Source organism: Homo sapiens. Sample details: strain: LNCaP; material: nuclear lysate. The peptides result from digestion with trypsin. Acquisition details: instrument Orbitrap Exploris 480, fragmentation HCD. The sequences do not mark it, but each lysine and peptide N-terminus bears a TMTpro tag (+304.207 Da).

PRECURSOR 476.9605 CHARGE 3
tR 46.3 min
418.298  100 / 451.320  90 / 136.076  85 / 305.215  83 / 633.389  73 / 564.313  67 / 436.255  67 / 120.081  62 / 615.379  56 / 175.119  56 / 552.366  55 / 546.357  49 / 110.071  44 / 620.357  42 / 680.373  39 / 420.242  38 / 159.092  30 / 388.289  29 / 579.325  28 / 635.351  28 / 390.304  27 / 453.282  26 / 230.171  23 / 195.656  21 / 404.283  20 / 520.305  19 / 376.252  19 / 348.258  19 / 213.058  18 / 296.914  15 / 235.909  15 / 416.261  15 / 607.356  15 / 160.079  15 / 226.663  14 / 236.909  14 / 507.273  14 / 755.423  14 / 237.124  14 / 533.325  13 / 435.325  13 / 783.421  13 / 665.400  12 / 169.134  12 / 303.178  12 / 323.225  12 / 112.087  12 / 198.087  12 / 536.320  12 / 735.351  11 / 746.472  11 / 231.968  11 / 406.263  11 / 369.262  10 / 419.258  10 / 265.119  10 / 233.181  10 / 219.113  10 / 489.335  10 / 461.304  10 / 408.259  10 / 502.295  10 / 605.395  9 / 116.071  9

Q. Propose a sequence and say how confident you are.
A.
1) IQSLMTK | secure

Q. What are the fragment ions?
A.
- 305.215: tag ion
- 390.304: a1
- 418.298: b1
- 451.320: y1
- 546.357: b2
- 552.366: y2
- 605.395: a3
- 615.379: b3-H2O
- 633.389: b3
- 665.400: y3-H2O
- 746.472: b4

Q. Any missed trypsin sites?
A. No, none.